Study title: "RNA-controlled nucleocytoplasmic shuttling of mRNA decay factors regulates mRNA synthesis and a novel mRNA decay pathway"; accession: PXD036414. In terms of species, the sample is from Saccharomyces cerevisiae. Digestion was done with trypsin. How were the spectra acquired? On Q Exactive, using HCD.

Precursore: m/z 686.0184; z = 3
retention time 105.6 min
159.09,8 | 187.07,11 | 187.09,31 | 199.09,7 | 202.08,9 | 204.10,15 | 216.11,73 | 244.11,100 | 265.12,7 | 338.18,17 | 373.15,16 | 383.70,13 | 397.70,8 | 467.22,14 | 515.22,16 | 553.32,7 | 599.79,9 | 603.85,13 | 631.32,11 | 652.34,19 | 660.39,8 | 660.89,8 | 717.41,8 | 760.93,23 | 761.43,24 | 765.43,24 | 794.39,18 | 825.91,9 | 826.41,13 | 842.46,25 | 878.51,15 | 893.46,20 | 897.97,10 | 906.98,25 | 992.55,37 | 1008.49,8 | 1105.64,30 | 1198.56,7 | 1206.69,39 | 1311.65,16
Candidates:
  GWEYSNLTLNLLK(cam)EYR (prob. 0.90)
Mods: carbamidomethylation on K13
Monoisotopic mass: 2055.0425 Da
Matched intensity: 72%
Cleavages seen: 13 of 15
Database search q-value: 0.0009
Measured neutral mass: 2055.033 Da
Peak identities:
159.09,8 <imm(W)> | 187.07,11 <n/a> | 187.09,31 <n/a> | 199.09,7 <n/a> | 202.08,9 <int(SN)> | 204.10,15 <n/a> | 216.11,73 <a2+> | 244.11,100 <b2+> | 265.12,7 <n/a> | 338.18,17 <y2+> | 373.15,16 <b3+> | 383.70,13 <n/a> | 397.70,8 <n/a> | 467.22,14 <y3+> | 515.22,16 <n/a> | 553.32,7 <y8++> | 599.79,9 <n/a> | 603.85,13 <y9++> | 631.32,11 <n/a> | 652.34,19 <y4+> | 660.39,8 <y10++> | 660.89,8 <y10++ isotope> | 717.41,8 <y11++> | 760.93,23 <y12++> | 761.43,24 <y12++ isotope> | 765.43,24 <y5+> | 794.39,18 <n/a> | 825.91,9 <n/a> | 826.41,13 <n/a> | 842.46,25 <y13++> | 878.51,15 <y6+> | 893.46,20 <n/a> | 897.97,10 <y14-H2O++> | 906.98,25 <y14++> | 992.55,37 <y7+> | 1008.49,8 <n/a> | 1105.64,30 <y8+> | 1198.56,7 <n/a> | 1206.69,39 <y9+> | 1311.65,16 <n/a>